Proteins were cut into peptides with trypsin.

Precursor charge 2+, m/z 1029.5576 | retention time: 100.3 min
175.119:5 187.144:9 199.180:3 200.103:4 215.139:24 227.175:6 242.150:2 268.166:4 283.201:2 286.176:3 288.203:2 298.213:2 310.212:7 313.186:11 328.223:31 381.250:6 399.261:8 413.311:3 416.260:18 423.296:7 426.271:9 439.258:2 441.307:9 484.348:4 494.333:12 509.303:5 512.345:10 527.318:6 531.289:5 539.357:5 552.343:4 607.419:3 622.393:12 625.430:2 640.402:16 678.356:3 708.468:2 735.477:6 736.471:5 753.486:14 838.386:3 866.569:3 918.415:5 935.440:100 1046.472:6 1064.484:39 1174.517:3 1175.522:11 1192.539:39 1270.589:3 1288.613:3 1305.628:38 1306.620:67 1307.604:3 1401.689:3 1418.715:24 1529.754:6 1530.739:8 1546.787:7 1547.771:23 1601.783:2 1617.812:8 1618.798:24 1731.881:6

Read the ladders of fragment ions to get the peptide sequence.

The uncharged mass of the precursor at m/z 1029.5576 (2+) is 2057.101 Da.

y ladder, starting at 19.018 for water plus a proton, read from the C-terminus:
y1 175.119: +156.101 = R
y2 288.203: +113.084 = L/I
y3 416.260: +128.057 = Q
y4 531.289: +115.029 = D
y5 678.356: +147.067 = F
y6 838.386: +160.030 = C(+57.02)
y7 935.440: +97.054 = P
y8 1064.484: +129.044 = E
y9 1192.539: +128.055 = Q
y10 1305.628: +113.089 = L/I
y11 1418.715: +113.087 = L/I
y13 1617.812: +199.097 = a mass that would fit A + Q
Intact peptide (MH+) less the final y ion: 440.30 = a stretch of undetermined residues

The b series is read from the N-terminus and starts from a proton (1.007):
b2 215.139: +214.132 = a mass that would fit L/I + T
b3 328.223: +113.084 = L/I
b4 441.307: +113.084 = L/I
b5 512.345: +71.038 = A
b6 640.402: +128.057 = Q
b7 753.486: +113.084 = L/I
b8 866.569: +113.083 = L/I

Combined: <214.132>LLAQLLQEPC(cam)FDQLR. These steps give only the mass of each gap. Read L as L or I.

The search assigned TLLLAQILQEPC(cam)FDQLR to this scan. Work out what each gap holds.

Gap 214.132 -> TL (214.132)
Its calculated mass is 2057.098 Da, and the precursor gives 2057.101.

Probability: 99%
Fragment matches: 175.119 is y1, 187.144 is a2, 199.180 is int LL-CO, 200.103 is int AQ, 215.139 is b2, 227.175 is int LL, 242.150 is int QI, 288.203 is y2, 298.213 is int LLA, 310.212 is b3-H2O, 313.186 is int LAQ, 328.223 is b3, 413.311 is a4, 416.260 is y3, 423.296 is b4-H2O, 426.271 is int LLAQ, 441.307 is b4, 484.348 is a5, 494.333 is b5-H2O, 512.345 is b5, 531.289 is y4, 622.393 is b6-H2O, 640.402 is b6, 678.356 is y5, 735.477 is b7-H2O, 753.486 is b7, 838.386 is y6, 866.569 is b8, 918.415 is y7-NH3, 935.440 is y7, 1046.472 is y8-H2O, 1064.484 is y8, 1175.522 is y9-NH3, 1192.539 is y9, 1305.628 is y10, 1401.689 is y11-NH3, 1418.715 is y11, 1529.754 is y12-NH3, 1617.812 is y13